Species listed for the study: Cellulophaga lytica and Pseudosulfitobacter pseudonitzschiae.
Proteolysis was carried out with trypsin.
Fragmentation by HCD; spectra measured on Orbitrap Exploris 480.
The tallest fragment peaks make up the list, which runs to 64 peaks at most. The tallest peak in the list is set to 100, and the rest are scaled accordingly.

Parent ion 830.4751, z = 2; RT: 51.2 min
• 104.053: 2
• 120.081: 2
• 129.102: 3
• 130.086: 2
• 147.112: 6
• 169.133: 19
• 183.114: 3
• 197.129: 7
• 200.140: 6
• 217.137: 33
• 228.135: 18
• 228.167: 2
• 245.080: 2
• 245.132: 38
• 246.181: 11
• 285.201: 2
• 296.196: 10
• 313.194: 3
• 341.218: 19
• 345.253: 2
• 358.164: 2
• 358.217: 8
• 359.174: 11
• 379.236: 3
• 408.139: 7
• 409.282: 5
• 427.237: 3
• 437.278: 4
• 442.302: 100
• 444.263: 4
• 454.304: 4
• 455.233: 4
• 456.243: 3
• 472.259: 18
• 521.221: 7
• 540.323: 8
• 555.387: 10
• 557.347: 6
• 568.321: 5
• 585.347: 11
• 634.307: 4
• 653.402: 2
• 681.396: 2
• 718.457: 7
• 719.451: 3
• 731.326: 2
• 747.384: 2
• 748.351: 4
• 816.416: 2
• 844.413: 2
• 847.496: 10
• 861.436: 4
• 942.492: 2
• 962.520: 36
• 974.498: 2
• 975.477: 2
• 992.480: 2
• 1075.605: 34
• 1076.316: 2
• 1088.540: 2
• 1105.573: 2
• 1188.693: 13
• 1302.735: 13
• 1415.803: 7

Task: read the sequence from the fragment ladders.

The neutral mass is 1658.936 Da for the 2+ precursor at m/z 830.4751.

y series, reading in from the C-terminus, initial value water plus a proton (19.018):
y1 147.112: +128.094 = K
y2 246.181: +99.069 = V
y3 345.253: +99.072 = V
y4 442.302: +97.049 = P
y5 555.387: +113.085 = L/I
y6 718.457: +163.070 = Y
y7 847.496: +129.039 = E
y8 962.520: +115.024 = D
y9 1075.605: +113.085 = L/I
y10 1188.693: +113.088 = L/I
y11 1302.735: +114.042 = N
y12 1415.803: +113.068 = L/I
What remains between the final y ion and the whole peptide (MH+)? 244.14 = tentatively F + P, or L/I + M, order unknown

Beginning at a proton (1.007), read the b ions from the N-terminus:
b2 245.132: +244.125 = tentatively F + P, or L/I + M, order unknown
b3 358.217: +113.085 = L/I
b4 472.259: +114.042 = N
b5 585.347: +113.088 = L/I
b(n) 942.492: +357.145 = an unresolved gap
b(n) 1105.573: +163.081 = Y

Combined: (244.125 Da)LNLLDEYLPVVK. These steps give only the mass of each gap. Leu and Ile weigh the same, so both are written L.

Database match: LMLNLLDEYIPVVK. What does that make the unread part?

244.125 = LM (calculated 244.125)
Whole peptide: calculated 1658.932 Da, measured 1658.936.

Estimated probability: 99%
Matched peaks: {"147.112": "y_1", "246.181": "y_2", "345.253": "y_3", "442.302": "y_4", "555.387": "y_5", "718.457": "y_6", "847.496": "y_7", "962.520": "y_8", "1075.605": "y_9", "1188.693": "y_10", "1302.735": "y_11", "1415.803": "y_12", "245.132": "b_2", "358.217": "b_3", "472.259": "b_4", "585.347": "b_5", "942.492": "b_8", "1105.573": "b_9", "129.102": "y_1-H2O", "130.086": "y_1-NH3", "455.233": "b_4-NH3", "568.321": "b_5-NH3", "681.396": "b_6-NH3", "1088.540": "b_9-NH3", "217.137": "a_2", "444.263": "a_4", "557.347": "a_5", "169.133": "internal PV-CO", "197.129": "internal PV", "200.140": "internal LN-CO", "228.135": "internal LN", "296.196": "internal PVV", "341.218": "internal LNL", "358.164": "internal LDE", "359.174": "internal MLN", "408.139": "internal DEY", "409.282": "internal IPVV", "454.304": "internal LNLL", "456.243": "internal NLLD", "521.221": "internal LDEY", "104.053": "Imm-M"}